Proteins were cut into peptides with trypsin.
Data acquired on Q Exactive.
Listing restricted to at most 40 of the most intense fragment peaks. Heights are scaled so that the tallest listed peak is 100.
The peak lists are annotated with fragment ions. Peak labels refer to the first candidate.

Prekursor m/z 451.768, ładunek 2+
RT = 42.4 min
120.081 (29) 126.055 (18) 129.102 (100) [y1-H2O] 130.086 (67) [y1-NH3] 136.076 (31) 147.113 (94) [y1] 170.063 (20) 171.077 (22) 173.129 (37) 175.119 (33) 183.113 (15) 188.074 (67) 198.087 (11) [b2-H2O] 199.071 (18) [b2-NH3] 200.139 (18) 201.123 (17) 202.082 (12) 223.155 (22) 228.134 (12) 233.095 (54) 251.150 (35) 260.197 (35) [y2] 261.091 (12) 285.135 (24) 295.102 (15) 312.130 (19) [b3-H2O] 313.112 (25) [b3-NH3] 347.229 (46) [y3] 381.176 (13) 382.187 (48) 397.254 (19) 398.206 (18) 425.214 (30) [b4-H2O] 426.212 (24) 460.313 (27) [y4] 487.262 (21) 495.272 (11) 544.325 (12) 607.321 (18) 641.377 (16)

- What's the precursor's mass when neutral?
  901.521 Da, found by subtracting 1.00728 from the m/z and multiplying the difference by 2.

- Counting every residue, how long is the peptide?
  Peptide length = 8 residues.

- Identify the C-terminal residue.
  Residue: lysine (K).

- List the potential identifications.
  QSNIISIK
Posterior probability: 0.99

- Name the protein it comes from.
  ribose-phosphate diphosphokinase (prs, Q73J53), residues 283 to 290.

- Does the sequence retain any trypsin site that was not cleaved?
  There are none.

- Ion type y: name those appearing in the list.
  y1, y2, y3 and y4.